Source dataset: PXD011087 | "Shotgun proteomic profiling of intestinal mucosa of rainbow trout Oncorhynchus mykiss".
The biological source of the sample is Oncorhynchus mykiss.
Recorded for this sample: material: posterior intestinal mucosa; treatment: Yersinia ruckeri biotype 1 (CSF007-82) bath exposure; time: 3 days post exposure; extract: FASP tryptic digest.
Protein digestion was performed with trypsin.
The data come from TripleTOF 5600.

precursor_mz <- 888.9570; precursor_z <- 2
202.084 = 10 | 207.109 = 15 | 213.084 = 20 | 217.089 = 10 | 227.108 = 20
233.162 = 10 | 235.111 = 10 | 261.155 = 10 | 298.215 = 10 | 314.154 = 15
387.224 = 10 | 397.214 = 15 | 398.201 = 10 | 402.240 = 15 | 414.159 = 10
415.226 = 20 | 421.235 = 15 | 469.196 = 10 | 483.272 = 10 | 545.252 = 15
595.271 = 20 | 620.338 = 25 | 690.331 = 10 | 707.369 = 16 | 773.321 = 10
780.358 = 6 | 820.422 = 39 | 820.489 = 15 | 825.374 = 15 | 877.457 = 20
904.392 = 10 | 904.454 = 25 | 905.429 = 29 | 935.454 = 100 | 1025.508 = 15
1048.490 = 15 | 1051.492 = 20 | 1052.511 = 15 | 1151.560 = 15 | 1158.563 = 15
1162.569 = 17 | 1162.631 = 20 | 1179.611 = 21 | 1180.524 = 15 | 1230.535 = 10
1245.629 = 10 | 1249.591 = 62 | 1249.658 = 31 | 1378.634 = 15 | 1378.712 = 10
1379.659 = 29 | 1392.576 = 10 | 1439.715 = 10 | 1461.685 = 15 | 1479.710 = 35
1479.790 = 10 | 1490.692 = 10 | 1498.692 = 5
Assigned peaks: 298.215 b3+, 402.240 y3+, 620.338 y5+, 820.422 y7+, 935.454 y8+, 1162.569 y10+, 1249.591 y11+, 1378.634 y12+, 1461.685 y13-H2O+, 1479.710 y13+
Suggested sequence: ALLTESNIDAEAFNLR - probable, 90%
Modified residues: none
Molecular formula: C77H125N21O27
Neutral mass: 1775.899 Da